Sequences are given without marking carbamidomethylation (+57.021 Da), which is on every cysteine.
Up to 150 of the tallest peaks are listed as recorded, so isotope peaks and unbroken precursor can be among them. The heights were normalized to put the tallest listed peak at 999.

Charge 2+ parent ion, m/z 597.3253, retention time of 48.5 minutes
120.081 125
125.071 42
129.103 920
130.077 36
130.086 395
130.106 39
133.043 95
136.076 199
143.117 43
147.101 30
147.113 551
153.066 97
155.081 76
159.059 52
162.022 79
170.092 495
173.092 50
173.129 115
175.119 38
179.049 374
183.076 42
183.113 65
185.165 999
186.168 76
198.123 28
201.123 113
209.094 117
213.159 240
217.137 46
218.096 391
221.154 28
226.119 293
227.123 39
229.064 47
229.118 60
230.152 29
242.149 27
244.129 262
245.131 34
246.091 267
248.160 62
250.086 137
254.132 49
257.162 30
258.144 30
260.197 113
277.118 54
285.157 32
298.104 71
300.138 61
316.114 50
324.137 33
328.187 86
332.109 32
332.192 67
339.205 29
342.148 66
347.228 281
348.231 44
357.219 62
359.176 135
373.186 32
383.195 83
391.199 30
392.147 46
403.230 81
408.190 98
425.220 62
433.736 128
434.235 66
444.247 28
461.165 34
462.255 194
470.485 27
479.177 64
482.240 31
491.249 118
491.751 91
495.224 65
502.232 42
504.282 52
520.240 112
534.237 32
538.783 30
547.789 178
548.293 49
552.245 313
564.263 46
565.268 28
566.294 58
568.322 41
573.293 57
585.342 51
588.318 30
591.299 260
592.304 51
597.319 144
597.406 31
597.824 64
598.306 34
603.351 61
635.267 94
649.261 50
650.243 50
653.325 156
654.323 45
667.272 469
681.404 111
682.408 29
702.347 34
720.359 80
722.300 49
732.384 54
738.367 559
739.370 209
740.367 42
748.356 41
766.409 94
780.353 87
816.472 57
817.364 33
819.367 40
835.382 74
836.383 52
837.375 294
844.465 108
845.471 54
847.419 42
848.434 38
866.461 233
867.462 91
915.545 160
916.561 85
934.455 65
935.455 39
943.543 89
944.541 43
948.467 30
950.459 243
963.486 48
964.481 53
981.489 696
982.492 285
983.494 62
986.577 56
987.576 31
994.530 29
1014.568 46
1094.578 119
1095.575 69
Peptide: IVN[+0.9840]KFESDIK, probability 0.45; IVN[+0.9840]KEFSDIK, probability 0.15; IVN[+0.9840]KEFDSIK, probability 0.10
The order of two neighbouring residues is in doubt.
Measured neutral mass: 1192.636 Da
Identified fragments for the leading candidate: F immonium = 120.08 | y(1)-H2O = 129.10 | y(1)-NH3 = 130.09 | y(1)-H2O iso1 = 130.11 | y(1) = 147.11 | a(2) = 185.17 | a(2) iso1 = 186.17 | b(2) = 213.16 | y(2) = 260.20 | b(3) = 328.19 | int. ESD = 332.11 | int. N[+0.9840]KF = 391.20 | y(7)-NH3^2 = 425.22 | y(7)^2 = 433.74 | y(7)^2 iso1 = 434.24 | y(4)-H2O = 444.25 | y(4) = 462.26 | int. FESD = 479.18 | y(8)-H2O^2 = 482.24 | y(8)^2 = 491.25 | y(8)^2 iso1 = 491.75 | int. N[+0.9840]KFE = 520.24 | y(5)-H2O = 573.29 | b(5)-H2O = 585.34 | precursor-H2O^2 = 588.32 | y(5) = 591.30 | y(5) iso1 = 592.30 | b(5) = 603.35 | y(6)-H2O = 720.36 | y(6) = 738.37 | y(6) iso1 = 739.37 | y(6) iso2 = 740.37 | y(7) = 866.46 | y(7) iso1 = 867.46 | b(8) = 934.46 | b(8) iso1 = 935.46 | y(8)-H2O = 963.49 | y(8)-H2O iso1 = 964.48 | y(8) = 981.49 | y(8) iso1 = 982.49 | y(8) iso2 = 983.49

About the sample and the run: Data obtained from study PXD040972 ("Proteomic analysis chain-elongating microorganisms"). Sample details: organism: Clostridium kluyveri-dominated enrichment culture; material: cell pellet; medium: mineral medium. Digested with trypsin. The spectra come from Q Exactive, and fragmentation was by HCD.